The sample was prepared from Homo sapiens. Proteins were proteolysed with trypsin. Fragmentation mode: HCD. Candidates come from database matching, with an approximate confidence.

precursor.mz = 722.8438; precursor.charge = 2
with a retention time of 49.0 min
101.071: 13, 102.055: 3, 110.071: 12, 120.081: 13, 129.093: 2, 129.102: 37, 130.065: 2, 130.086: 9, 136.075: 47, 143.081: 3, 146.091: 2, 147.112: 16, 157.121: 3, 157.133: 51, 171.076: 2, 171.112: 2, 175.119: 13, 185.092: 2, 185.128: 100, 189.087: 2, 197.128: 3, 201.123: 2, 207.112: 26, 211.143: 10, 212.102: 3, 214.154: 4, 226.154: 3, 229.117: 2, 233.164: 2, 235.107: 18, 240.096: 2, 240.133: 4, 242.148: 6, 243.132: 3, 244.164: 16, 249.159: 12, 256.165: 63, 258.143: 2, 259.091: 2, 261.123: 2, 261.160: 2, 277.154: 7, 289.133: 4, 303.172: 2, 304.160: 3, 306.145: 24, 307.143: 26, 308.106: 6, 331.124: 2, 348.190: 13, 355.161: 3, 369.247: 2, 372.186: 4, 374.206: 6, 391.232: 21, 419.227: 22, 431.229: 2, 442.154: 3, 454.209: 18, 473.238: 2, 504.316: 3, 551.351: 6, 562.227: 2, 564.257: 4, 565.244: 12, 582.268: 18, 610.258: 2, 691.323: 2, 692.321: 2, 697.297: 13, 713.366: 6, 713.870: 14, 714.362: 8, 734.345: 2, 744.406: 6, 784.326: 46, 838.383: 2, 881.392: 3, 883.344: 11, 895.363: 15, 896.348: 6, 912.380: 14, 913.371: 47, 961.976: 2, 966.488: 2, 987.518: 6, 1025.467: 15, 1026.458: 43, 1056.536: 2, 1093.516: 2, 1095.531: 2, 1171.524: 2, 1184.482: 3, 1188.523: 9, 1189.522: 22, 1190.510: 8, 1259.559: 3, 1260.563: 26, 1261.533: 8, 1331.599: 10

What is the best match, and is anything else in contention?
IAAYLQ(deam)SDQFC(cam)K (99%)

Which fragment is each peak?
[(185.128, "b2"), (256.165, "b3"), (157.133, "a2"), (136.075, "imm Y"), (913.371, "y7"), (784.326, "y6"), (1026.458, "y8"), (129.102, "y1-H2O"), (307.143, "y2"), (207.112, "internal AY-CO"), (1260.563, "y10"), (306.145, "internal AAY"), (1189.522, "y9"), (419.227, "b4"), (391.232, "a4"), (235.107, "internal AY"), (454.209, "y3"), (582.268, "y4"), (147.112, "y1"), (895.363, "y7-H2O"), (101.071, "imm Q"), (697.297, "y5"), (120.081, "imm F"), (348.190, "internal AYL"), (565.244, "y4-NH3"), (249.159, "internal YL-CO"), (1331.599, "y11"), (130.086, "y1-NH3"), (277.154, "internal YL"), (308.106, "internal FC(cam)"), (896.348, "y7-NH3"), (564.257, "y4-H2O"), (289.133, "y2-H2O"), (243.132, "internal LQ(deam)"), (143.081, "internal AA"), (331.124, "internal SDQ"), (1171.524, "y9-H2O")]

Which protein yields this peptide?
Glutathione S-transferase Mu 3 (GSTM3, P21266), residues 198 to 209.